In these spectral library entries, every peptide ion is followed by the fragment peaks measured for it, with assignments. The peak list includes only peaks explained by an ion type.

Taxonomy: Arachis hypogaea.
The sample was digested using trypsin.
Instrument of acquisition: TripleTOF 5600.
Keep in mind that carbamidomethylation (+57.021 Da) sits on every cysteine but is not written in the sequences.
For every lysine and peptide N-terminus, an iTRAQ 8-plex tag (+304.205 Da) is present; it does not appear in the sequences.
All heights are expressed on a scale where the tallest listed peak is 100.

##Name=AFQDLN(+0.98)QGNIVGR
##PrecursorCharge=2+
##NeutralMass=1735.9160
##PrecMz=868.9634
m/z|Height %|assignment
743.419|100|y7
376.247|36|b1
994.505|20|b6
766.401|18|b4
971.511|12|y9
879.484|9|b5
858.446|9|y8
726.397|9|y7-NH3
523.314|9|b2
651.378|8|b3
175.118|7|y1
305.211|7|tag ion
1086.549|6|y10
495.321|5|a2
1214.603|5|y11
1197.584|5|y11-NH3
1361.655|5|y12
232.137|5|y2
348.250|4|a1
1406.725|4|b10
623.374|4|a3
331.205|4|y3
541.299|3|y5-NH3
Certainty: 99%

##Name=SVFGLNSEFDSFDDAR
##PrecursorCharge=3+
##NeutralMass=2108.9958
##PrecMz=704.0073
m/z|Height %|assignment
695.406|100|b4
246.158|86|y2
175.117|77|y1
972.407|77|y8
491.307|45|b2
361.190|43|y3
710.314|42|y6
825.342|39|y7
638.380|33|b3
473.311|26|b2-H2O
476.214|25|y4
Certainty: 99%